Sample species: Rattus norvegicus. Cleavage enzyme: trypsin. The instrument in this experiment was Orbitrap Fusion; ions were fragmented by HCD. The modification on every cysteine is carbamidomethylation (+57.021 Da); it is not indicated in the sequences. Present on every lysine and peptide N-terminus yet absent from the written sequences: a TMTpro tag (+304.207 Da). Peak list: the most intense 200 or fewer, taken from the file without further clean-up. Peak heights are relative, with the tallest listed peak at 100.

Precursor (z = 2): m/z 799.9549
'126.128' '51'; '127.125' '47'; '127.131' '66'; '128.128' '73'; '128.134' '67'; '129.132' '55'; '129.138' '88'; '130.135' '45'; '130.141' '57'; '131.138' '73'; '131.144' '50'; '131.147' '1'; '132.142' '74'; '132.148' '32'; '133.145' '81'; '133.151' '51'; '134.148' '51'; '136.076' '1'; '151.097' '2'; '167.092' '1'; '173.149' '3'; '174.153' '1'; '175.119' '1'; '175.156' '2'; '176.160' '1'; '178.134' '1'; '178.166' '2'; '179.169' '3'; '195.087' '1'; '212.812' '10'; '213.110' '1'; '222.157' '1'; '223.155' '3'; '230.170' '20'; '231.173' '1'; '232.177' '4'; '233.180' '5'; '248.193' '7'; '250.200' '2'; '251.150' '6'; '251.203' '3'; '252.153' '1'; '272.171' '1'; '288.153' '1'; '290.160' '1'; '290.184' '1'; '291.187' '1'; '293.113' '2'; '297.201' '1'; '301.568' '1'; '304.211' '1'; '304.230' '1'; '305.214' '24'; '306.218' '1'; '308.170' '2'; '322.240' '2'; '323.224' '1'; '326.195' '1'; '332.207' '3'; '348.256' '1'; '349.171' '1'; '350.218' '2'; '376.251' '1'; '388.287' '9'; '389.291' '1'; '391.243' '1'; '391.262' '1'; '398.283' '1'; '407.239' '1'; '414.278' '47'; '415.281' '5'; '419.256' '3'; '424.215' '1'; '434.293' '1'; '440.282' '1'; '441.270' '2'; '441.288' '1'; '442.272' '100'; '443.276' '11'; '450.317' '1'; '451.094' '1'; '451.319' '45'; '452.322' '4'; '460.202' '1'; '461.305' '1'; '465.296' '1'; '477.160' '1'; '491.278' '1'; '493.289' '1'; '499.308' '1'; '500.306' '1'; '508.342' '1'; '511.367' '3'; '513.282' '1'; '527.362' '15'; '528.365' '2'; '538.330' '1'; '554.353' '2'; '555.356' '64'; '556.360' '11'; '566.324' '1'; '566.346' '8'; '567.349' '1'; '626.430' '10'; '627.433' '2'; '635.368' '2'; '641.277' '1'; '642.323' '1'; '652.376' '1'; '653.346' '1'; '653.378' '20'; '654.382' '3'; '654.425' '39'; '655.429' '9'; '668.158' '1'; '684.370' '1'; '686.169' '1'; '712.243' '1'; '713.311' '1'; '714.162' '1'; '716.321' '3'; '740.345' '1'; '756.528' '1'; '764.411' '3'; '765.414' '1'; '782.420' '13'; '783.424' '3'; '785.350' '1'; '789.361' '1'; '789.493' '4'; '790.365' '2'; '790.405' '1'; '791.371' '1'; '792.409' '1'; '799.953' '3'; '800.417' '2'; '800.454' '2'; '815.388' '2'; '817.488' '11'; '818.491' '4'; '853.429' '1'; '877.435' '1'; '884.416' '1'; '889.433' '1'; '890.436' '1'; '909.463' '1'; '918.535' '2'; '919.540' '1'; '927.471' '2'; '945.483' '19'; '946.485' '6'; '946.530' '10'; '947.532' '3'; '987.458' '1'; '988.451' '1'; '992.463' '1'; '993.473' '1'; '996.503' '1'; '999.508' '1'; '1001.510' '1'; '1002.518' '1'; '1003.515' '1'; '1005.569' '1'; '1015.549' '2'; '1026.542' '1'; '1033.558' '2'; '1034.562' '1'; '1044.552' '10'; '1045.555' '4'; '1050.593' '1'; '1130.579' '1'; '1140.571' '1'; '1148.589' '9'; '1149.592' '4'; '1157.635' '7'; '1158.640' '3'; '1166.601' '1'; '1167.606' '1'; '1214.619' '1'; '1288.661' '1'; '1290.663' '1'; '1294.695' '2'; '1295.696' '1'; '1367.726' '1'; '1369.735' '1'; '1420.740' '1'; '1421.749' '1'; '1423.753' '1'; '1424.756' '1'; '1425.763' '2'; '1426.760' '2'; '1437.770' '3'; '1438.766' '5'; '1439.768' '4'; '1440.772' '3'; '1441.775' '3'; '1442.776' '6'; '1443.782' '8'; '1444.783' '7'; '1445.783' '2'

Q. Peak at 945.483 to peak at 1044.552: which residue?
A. Difference 99.069, in line with valine (V) (residue mass 99.068).

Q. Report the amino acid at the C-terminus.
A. It is lysine (K).

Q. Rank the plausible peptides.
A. HLVYESDK (prob. 99%)

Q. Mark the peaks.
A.
  451.32 y1
  566.35 y2
  653.38 y3
  782.42 y4
  945.48 y5
  1044.55 y6
  1157.64 y7
  442.27 b1
  555.36 b2
  654.43 b3
  817.49 b4
  946.53 b5
  1033.56 b6
  1148.59 b7
  434.29 y1-NH3
  635.37 y3-H2O
  764.41 y4-H2O
  927.47 y5-H2O
  1026.54 y6-H2O
  1015.55 b6-H2O
  1130.58 b7-H2O
  414.28 a1
  527.36 a2
  626.43 a3
  789.49 a4
  918.54 a5
  1005.57 a6
  799.95 p++
  293.11 internal-YE
  136.08 imm(Y)
  305.21 intact tag
  126.13 reporter ion
  127.13 reporter ion
  127.13 reporter ion
  128.13 reporter ion
  128.13 reporter ion
  129.13 reporter ion
  129.14 reporter ion
  130.14 reporter ion
  130.14 reporter ion
  131.14 reporter ion
  131.14 reporter ion
  131.15 reporter ion
  132.14 reporter ion
  132.15 reporter ion
  133.15 reporter ion
  133.15 reporter ion
  134.15 reporter ion
  306.22 intact tag iso1
  415.28 a1 iso1
  443.28 b1 iso1
  452.32 y1 iso1
  528.37 a2 iso1
  556.36 b2 iso1
  567.35 y2 iso1
  627.43 a3 iso1
  654.38 y3 iso1
  655.43 b3 iso1
  765.41 y4-H2O iso1
  783.42 y4 iso1
  800.45 p++ iso1
  818.49 b4 iso1
  919.54 a5 iso1
  946.49 y5 iso1
  947.53 b5 iso1
  1034.56 b6 iso1
  1045.56 y6 iso1
  1149.59 b7 iso1
  1158.64 y7 iso1

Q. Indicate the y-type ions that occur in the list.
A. y1, y2, y3, y4, y5, y6 and y7.

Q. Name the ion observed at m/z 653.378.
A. The signal at m/z 653.378 is annotated y3: the last 3 residues (SDK), charge 1+.

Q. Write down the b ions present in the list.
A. b1, b2, b3, b4, b5, b6 and b7.